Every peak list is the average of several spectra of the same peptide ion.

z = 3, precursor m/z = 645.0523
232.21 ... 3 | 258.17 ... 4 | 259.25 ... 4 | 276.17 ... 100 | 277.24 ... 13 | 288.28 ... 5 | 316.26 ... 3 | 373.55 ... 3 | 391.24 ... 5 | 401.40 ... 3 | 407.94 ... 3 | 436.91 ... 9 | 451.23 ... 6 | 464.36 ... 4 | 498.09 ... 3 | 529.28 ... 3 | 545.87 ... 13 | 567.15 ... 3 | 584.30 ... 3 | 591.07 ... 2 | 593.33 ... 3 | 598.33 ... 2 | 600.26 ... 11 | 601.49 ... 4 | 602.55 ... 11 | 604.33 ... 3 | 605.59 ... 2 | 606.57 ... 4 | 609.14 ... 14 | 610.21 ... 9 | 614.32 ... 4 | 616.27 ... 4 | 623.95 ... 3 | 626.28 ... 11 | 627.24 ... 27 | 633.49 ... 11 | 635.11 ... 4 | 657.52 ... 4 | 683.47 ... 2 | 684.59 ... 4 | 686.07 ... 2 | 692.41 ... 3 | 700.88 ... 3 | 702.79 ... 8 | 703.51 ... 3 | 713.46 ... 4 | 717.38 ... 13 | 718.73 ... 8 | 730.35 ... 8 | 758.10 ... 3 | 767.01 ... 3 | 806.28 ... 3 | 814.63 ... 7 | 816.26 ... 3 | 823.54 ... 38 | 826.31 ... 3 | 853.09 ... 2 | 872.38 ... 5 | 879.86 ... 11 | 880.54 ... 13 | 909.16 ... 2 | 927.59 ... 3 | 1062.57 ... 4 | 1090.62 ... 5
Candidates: {"(+304.21)-DALLPLYLNSQILR": "90%"}
Modified residues: an iTRAQ 8-plex tag on the N-terminus
Elemental formula: C82[13C]7H149N22[15N]O24
Theoretical neutral mass: 1932.1351 Da
Share of listed intensity explained: 33%
Order not fixed by the main ion series: D1-L3, P5-L6
Assignments: 288.28 (y2), 401.40 (y3), 529.28 (y4), 616.27 (y5), 730.35 (y6), 609.14 (y10++), 604.33 (b3), 717.38 (b4), 927.59 (b6), 1090.62 (b7), 545.87 (b7++), 602.55 (b8++), 702.79 (b10++), 767.01 (b11++), 823.54 (b12++), 879.86 (b13++), 598.33 (y5-H2O), 600.26 (y10-NH3++ or y10-H2O++)

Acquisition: The biological material was derived from Arabidopsis thaliana. Ion dissociation was performed by CID. Fragment masses are of low resolution, good to about 0.5 m/z.